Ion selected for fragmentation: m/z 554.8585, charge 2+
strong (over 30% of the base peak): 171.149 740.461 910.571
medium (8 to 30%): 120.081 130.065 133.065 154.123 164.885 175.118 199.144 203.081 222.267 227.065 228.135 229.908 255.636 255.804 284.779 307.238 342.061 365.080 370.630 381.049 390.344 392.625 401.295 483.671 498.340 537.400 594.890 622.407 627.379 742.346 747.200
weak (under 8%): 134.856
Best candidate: VVGLIEPLLR (99%)
Molecular formula: C52H93N13O13
Calculated monoisotopic mass: 1107.7016 Da
Precursor mass error: +0.8 ppm
Matched intensity: 45%
Protein: Response regulatory domain-containing protein (THSYN_28460, A0A2K8UHA6)
Protein positions: 174-183
Precursor neutral mass: 1107.702 Da
Order not fixed by the main ion series: G3-L4, P7-L9
Peak labels:
m/z 175.118: y1
m/z 498.340: y4
m/z 627.379: y5
m/z 740.461: y6
m/z 910.571: y8
m/z 199.144: b2
m/z 171.149: a2

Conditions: The sample analysed here came from Candidatus Thiodictyon syntrophicum str. Cad16. Recorded for this sample: strain: Cad16T; genome: GCA_002813775.1; material: cells from in situ dialysis bag culture; medium: autotrophic Pfennig's medium II; setting: Lake Cadagno chemocline, in situ. Protein digestion was performed with trypsin. These are HCD spectra acquired on Q Exactive.